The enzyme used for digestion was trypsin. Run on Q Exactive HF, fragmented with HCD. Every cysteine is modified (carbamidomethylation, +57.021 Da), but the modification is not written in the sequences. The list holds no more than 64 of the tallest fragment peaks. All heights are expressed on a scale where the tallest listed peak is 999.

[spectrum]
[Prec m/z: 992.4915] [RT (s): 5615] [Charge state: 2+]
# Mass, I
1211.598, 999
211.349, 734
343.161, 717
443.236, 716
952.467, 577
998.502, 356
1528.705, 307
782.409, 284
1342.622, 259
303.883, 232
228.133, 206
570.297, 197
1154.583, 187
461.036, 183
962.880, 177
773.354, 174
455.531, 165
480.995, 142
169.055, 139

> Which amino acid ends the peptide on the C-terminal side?
Arginine, R.

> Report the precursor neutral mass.
The value is 1982.968 Da, the product of (m/z − 1.00728) and 2.

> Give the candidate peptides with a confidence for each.
  NIDIWMGGVSEPLEPNGR [fairly confident, 90%]

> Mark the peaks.
443.236  y4
782.409  y7
998.502  y9
1154.583  y11
1211.598  y12
1342.622  y13
1528.705  y14
228.133  b2
343.161  b3
773.354  b6